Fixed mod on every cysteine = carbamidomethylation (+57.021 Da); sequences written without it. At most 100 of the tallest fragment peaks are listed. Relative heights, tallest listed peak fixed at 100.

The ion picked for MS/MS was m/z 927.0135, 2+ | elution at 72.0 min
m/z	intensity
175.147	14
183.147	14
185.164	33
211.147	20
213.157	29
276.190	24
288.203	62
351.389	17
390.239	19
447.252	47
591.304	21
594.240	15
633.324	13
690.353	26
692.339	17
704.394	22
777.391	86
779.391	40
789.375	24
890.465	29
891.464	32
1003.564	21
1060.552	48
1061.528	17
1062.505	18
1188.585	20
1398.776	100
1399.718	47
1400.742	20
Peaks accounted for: y13 (1398.776); y2 (288.203); y10 (1060.552); a2 (185.164); b2 (213.157); y6 (704.394); y5 (591.304)
Proposed sequence: IVGGQPLQGAEVLSTDLR
Posterior probability: 90%
Other candidates: -
Calculated mass: 1852.0054 Da
Error: +3.8 ppm
Explained intensity: 35%
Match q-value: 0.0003
Precursor neutral mass: 1852.012 Da
Order not shown by the fragments: I1-V2, G3-Q5, P6-Q8, G9-V12, S14-D16, L17-R18

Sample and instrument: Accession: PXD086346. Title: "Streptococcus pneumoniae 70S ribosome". Biological source: Streptococcus pneumoniae TIGR4. Conditions of this sample: strain: TIGR4; material: purified 70S ribosome; extract: in-gel trypsin digest, three gel slices. The digest was prepared with trypsin. The mass spectrometer was Q Exactive HF.